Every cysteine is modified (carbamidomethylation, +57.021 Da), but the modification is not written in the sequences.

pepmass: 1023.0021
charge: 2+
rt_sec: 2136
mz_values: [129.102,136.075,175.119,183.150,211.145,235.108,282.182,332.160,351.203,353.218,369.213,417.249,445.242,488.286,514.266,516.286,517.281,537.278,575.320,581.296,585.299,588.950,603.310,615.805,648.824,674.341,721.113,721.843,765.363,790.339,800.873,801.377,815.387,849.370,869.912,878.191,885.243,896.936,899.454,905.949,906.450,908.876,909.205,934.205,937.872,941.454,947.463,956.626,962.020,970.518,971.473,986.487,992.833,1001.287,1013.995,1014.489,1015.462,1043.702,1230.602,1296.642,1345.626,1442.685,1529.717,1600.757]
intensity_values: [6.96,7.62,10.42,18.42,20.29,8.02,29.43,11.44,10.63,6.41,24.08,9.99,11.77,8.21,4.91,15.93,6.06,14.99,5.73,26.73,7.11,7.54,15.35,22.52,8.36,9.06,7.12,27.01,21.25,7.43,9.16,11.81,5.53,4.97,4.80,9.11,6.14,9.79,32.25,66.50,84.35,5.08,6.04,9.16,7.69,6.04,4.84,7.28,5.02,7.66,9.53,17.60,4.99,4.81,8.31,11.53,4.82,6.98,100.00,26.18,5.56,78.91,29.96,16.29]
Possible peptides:
1. YAPLASPDPFSPQHGAYAR	99%
Molecular formula: C94H133N25O27
Calculated mass: 2043.9803 Da
Precursor mass error: +4.6 ppm
Explained intensity: 81%
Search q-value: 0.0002
Precursor neutral mass: 2043.990 Da
Order taken from the database: P9-F10, P12-Q13, G15-A18
Peaks accounted for: {"imm(Y)": 136.075, "y_1": 175.119, "PL-CO internal": 183.150, "PL internal": 211.145, "b_2": 235.108, "APL internal": 282.182, "b_3": 332.160, "APLA internal": 353.218, "PLAS internal": 369.213, "a_4": 417.249, "b_4": 445.242, "a_5": 488.286, "b_5": 516.286, "y_5": 537.278, "a_6": 575.320, "PLASPD internal": 581.296, "b_6-H2O": 585.299, "b_6": 603.310, "y_11²⁺": 615.805, "y_6": 674.341, "y_13²⁺": 721.843, "y_14²⁺": 765.363, "y_15²⁺": 800.873, "y_15²⁺ isotope": 801.377, "b_8": 815.387, "y_17-H2O²⁺": 896.936, "y_8": 899.454, "y_17²⁺": 905.949, "y_17²⁺ isotope": 906.450, "y_18²⁺": 941.454, "y_9": 986.487, "p-H2O²⁺": 1013.995, "p-NH3²⁺": 1014.489, "y_11": 1230.602, "y_12": 1345.626, "y_13": 1442.685, "y_14": 1529.717, "y_15": 1600.757}

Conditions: The proteins had been digested by trypsin. The spectra come from LTQ Orbitrap Elite, and fragmentation was by HCD.